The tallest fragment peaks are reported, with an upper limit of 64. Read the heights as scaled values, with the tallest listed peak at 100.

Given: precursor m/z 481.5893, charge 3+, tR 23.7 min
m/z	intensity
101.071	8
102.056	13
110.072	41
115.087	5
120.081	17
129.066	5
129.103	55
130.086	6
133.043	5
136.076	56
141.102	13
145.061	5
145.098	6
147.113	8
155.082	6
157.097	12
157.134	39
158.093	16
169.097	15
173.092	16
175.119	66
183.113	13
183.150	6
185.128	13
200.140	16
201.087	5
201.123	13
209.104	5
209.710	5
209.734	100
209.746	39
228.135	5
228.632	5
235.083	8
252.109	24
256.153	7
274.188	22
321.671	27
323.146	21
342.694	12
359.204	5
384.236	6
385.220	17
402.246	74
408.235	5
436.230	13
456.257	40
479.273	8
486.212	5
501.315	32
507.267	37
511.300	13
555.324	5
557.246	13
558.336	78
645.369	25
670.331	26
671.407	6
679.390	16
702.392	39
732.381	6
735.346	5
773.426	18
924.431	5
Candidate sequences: {"AINHAYAGSGVQVR": "confident"}
Molecular formula: C62H99N21O19
Monoisotopic mass: 1441.7426 Da
Mass error: +2.4 ppm
Share of listed intensity explained: 64%
Bond coverage: 11 of 13
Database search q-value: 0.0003
Residues the ladder does not order: A1-I2, N3-H4
Identified fragments: [(101.071, "imm. Q"), (110.072, "imm. H"), (129.066, "int AG"), (129.103, "int GV-CO"), (136.076, "imm. Y"), (145.061, "int GS"), (157.097, "int GV"), (157.134, "a2+"), (158.093, "y1-NH3+"), (175.119, "y1+"), (185.128, "b2+"), (200.140, "int IN-CO"), (209.104, "int HA"), (228.135, "int IN"), (252.109, "int NH"), (274.188, "y2+"), (323.146, "int NHA"), (342.694, "y7-H2O++"), (384.236, "y3-H2O+"), (385.220, "y3-NH3+"), (402.246, "y3+"), (408.235, "a4+"), (436.230, "b4+"), (479.273, "a5+"), (486.212, "int NHAY"), (501.315, "y4+"), (507.267, "b5+"), (558.336, "y5+"), (645.369, "y6+"), (670.331, "b6+"), (702.392, "y7+"), (773.426, "y8+"), (924.431, "b10-H2O+")]

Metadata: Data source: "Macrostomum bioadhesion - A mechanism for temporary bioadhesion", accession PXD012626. Sample species: Macrostomum lignano. Digest: trypsin. The instrument was Q Exactive, and the fragmentation method was HCD.